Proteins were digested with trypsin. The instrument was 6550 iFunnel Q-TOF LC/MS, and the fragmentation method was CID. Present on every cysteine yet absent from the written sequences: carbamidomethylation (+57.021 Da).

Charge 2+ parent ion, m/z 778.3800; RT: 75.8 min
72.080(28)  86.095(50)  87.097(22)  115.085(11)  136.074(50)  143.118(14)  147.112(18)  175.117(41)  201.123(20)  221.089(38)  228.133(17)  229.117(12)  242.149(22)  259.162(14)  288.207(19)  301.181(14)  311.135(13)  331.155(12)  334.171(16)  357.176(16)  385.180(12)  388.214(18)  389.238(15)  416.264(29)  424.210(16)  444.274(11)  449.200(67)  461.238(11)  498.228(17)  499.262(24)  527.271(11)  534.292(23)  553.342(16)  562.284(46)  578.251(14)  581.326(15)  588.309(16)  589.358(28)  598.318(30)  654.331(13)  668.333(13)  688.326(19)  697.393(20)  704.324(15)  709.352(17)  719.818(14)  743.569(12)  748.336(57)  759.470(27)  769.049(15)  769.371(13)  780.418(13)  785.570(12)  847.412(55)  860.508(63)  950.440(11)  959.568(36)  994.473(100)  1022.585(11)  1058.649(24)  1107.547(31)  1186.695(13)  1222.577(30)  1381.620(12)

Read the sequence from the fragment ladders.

Precursor: m/z 778.3800; charge: 2+; neutral mass: 1554.745 Da.

y ions read from the C-terminal end; the starting point is water plus a proton (19.018):
y1 175.117: +156.099 = R
y2 288.207: +113.090 = L/I
y3 416.264: +128.057 = Q
y5 588.309: +172.045 = maybe D + G; order not shown
y6 748.336: +160.027 = C(+57.02)
y7 847.412: +99.076 = V
y8 994.473: +147.061 = F
y9 1107.547: +113.074 = L/I
y10 1222.577: +115.030 = D
Mass difference, last y ion to MH+: 333.18 = a gap, not read here

The b ions, taken from the N-terminus, build up from a proton (1.007):
b2 221.089: +220.082 = maybe G + Y; order not shown
b3 334.171: +113.082 = L/I
b4 449.200: +115.029 = D
b5 562.284: +113.084 = L/I
b6 709.352: +147.068 = F

That gives [gap 220.082]LDLFVC[gap 172.045]QLR; these steps do not settle the rest. Each L may be isoleucine.

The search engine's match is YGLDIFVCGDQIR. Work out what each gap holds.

Gap 220.082 -> YG (220.085)
Gap 172.045 -> GD (172.048)
The peptide's calculated mass is 1554.750 Da.

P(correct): 99%
Explained peaks: 994.473 [y8], 449.200 [b4], 748.336 [y6], 847.412 [y7], 86.095 [immonium L/I], 136.074 [immonium Y], 562.284 [b5], 175.117 [y1], 221.089 [b2], 1107.547 [y9], 1222.577 [y10], 416.264 [y3], 72.080 [immonium V], 534.292 [a5], 242.149 [int(QI)], 201.123 [int(LD-CO)], 688.326 [y12-NH3 2+], 288.207 [y2], 709.352 [b6], 424.210 [y7 2+], 588.309 [y5], 357.176 [int(DQI)], 334.171 [b3], 769.371 [precursor-H2O 2+], 668.333 [y11 2+], 1381.620 [b12], 229.117 [int(LD)], 950.440 [b8-H2O]